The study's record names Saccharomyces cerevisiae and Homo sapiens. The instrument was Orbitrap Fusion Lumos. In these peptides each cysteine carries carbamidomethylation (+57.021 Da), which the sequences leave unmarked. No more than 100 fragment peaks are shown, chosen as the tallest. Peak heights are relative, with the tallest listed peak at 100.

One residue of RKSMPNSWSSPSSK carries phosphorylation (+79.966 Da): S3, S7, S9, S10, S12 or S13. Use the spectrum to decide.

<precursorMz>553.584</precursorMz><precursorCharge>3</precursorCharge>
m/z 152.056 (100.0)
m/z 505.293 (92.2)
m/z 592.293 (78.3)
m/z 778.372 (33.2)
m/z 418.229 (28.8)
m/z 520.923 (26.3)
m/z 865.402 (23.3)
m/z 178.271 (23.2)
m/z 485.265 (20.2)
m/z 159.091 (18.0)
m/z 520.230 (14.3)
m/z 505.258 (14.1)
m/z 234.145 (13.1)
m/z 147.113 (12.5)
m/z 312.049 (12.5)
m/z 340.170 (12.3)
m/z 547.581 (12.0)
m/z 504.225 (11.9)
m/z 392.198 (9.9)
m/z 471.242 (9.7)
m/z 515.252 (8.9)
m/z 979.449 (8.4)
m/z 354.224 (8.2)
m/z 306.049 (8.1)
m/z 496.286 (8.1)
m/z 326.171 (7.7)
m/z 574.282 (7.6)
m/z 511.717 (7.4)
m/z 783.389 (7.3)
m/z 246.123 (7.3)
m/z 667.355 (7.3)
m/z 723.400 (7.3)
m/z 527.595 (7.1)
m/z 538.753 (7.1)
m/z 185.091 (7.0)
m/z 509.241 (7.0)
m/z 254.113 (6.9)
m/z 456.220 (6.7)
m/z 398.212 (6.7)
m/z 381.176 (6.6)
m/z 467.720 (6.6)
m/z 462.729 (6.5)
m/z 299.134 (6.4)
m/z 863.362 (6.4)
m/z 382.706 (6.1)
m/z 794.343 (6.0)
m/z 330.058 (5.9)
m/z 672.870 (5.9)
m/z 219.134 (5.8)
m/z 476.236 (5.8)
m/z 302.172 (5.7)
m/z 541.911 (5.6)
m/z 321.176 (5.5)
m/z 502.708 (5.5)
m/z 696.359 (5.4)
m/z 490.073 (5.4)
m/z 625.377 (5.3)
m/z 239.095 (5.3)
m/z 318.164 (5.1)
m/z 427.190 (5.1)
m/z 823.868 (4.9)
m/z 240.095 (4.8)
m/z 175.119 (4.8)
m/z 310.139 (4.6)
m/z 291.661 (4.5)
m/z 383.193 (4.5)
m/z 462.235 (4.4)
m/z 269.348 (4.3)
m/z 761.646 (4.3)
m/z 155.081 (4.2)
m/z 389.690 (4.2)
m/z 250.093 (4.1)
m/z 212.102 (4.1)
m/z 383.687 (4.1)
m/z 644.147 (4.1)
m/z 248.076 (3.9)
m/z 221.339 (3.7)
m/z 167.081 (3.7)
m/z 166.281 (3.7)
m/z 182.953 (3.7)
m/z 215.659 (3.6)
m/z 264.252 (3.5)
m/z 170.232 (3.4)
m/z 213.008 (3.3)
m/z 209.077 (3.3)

Supporting ion data: y10(2+) at 538.753, y8 at 865.402 and y9 at 979.449. Fit: S3, not S7. The modification must be on S3, not on S9, to fit y6 at 592.293, y7 at 778.372 and y8 at 865.402. A fit to y6 at 592.293, y7 at 778.372 and y8 at 865.402 is obtained with S3 and not with S10. So it is S3: RKS[Phospho]MPNSWSSPSSK.

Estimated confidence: high, 99%
Fragment ions:
m/z 147.113: y1
m/z 159.091: Imm-W
m/z 234.145: y2
m/z 291.661: b5-H3PO4(2+)
m/z 299.134: internal PNS
m/z 321.176: y3
m/z 354.224: b3-H3PO4
m/z 381.176: y7-NH3(2+)
m/z 389.690: y7(2+)
m/z 392.198: b7-H3PO4(2+)
m/z 418.229: y4
m/z 485.265: b4-H3PO4
m/z 505.258: y5
m/z 520.923: precursor-H3PO4(3+)
m/z 538.753: y10(2+)
m/z 547.581: precursor-H2O(3+)
m/z 574.282: y6-H2O
m/z 592.293: y6
m/z 696.359: b6-H3PO4
m/z 778.372: y7
m/z 783.389: b7-H3PO4
m/z 794.343: b6
m/z 863.362: b7-H2O
m/z 865.402: y8
m/z 979.449: y9